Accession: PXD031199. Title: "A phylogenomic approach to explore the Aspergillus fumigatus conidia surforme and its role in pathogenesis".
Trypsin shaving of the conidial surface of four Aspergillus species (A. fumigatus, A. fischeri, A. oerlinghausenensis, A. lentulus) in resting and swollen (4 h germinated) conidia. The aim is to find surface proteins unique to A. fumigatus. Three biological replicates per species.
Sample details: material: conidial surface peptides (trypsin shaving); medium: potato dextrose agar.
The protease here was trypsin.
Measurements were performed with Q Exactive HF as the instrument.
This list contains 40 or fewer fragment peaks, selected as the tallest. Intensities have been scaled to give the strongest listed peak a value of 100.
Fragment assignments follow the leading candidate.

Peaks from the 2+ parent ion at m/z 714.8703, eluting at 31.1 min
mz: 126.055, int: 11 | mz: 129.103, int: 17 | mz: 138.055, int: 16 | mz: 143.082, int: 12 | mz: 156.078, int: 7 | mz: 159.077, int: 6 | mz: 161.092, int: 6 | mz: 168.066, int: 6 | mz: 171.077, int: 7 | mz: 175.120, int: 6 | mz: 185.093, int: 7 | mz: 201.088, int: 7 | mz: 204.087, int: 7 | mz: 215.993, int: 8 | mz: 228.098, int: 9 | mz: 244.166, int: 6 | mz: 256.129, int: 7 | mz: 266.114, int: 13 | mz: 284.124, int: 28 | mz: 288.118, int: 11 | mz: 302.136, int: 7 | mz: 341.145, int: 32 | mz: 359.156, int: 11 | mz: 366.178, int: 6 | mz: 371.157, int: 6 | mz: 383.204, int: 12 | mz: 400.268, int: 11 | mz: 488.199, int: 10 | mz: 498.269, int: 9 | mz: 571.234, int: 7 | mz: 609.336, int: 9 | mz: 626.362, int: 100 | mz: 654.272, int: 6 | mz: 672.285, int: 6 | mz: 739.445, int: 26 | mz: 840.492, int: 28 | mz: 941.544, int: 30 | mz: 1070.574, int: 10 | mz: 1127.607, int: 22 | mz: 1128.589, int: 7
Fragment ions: 626.362 -> y5 | 341.145 -> b4-18 | 941.544 -> y8 | 284.124 -> b3-18 | 840.492 -> y7 | 739.445 -> y6 | 1127.607 -> y10 | 129.103 -> y1-18 | 383.204 -> internal PER | 359.156 -> b4 | 288.118 -> internal TGE | 400.268 -> y3 | 1070.574 -> y9 | 488.199 -> b5 | 609.336 -> y5-17 | 201.088 -> b2 | 302.136 -> b3 | 571.234 -> b6-18 | 244.166 -> y2 | 672.285 -> b7-18 | 159.077 -> internal TG
Match: (ac)-ASTGETTLPERPK
Conf.: firm, 99%
PTMs: acetylation on the N-terminus
Elemental formula: C60H101N17O23
Bond coverage: 9 of 12
Measured neutral mass: 1427.726 Da
Order not fixed by the main ion series: A1-S2, P9-E10, P12-K13